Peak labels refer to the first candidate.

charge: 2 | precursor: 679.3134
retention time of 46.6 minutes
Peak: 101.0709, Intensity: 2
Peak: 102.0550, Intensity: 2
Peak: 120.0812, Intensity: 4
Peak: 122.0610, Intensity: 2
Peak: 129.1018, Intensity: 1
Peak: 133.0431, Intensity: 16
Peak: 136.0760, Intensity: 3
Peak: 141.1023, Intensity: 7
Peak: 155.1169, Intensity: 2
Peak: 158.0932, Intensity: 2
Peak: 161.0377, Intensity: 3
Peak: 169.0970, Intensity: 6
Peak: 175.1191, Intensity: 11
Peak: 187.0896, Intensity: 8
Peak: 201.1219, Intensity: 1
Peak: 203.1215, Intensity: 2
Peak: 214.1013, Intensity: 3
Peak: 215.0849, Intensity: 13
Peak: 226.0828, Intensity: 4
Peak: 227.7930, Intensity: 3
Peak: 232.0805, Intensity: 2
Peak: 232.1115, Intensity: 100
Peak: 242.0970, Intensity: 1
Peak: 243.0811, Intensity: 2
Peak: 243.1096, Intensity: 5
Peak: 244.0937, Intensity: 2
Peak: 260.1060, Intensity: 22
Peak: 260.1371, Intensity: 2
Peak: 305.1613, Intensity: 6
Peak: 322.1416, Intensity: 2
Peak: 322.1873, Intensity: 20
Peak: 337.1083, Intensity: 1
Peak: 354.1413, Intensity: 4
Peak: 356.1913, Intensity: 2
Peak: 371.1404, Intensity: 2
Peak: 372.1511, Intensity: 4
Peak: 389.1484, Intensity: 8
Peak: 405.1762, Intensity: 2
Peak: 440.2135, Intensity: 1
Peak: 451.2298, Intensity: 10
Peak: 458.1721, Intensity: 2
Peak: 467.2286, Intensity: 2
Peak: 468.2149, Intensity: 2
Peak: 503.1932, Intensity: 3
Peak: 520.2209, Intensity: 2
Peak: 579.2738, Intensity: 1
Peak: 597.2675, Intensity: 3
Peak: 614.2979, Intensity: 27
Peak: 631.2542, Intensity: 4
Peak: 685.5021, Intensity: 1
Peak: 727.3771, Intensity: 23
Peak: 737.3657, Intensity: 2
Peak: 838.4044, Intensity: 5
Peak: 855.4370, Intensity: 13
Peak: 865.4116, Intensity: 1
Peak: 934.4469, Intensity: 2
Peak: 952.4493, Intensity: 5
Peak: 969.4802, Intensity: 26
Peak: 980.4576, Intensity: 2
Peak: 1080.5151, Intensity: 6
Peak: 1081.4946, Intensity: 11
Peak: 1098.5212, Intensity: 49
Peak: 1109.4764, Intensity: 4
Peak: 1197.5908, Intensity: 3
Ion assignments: 101.0709 -> imm(Q), 102.0550 -> imm(E), 120.0812 -> imm(F), 133.0431 -> a1, 136.0760 -> imm(Y), 158.0932 -> y1-NH3, 175.1191 -> y1, 226.0828 -> internal-EN-H2O, 232.1115 -> a2, 242.0970 -> b2-H2O, 243.1096 -> internal-NQ, 244.0937 -> internal-EN, 260.1060 -> b2, 305.1613 -> y2-NH3, 322.1873 -> y2, 354.1413 -> internal-ENQ-H2O, 356.1913 -> internal-NQI, 371.1404 -> b3-H2O, 372.1511 -> internal-ENQ, 389.1484 -> b3, 451.2298 -> y3, 503.1932 -> b4, 597.2675 -> y4-NH3, 614.2979 -> y4, 631.2542 -> b5, 727.3771 -> y5, 838.4044 -> y6-NH3, 855.4370 -> y6, 952.4493 -> y7-NH3, 969.4802 -> y7, 1080.5151 -> y8-H2O, 1081.4946 -> y8-NH3, 1098.5212 -> y8, 1197.5908 -> y9
Suggested sequence: C[Carbamidomethyl]VENQIYEFR
Probability correct: 99%
Modified residues: carbamidomethylation on C1 | Monoisotopic mass: 1356.6132 Da | Explained intensity: 83% | Bond coverage: 9 of 9 | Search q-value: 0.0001 | Source protein: Titin (Ttn, A2ASS6) | Taxon: Mus musculus | Neutral mass: 1356.612 Da | Stretches of unproven order: none

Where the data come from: The specimen is from Mus musculus. Sample details: strain: PWK/PhJ; material: heart. Enzyme: trypsin. Which instrument and fragmentation? Orbitrap Exploris 480 and HCD.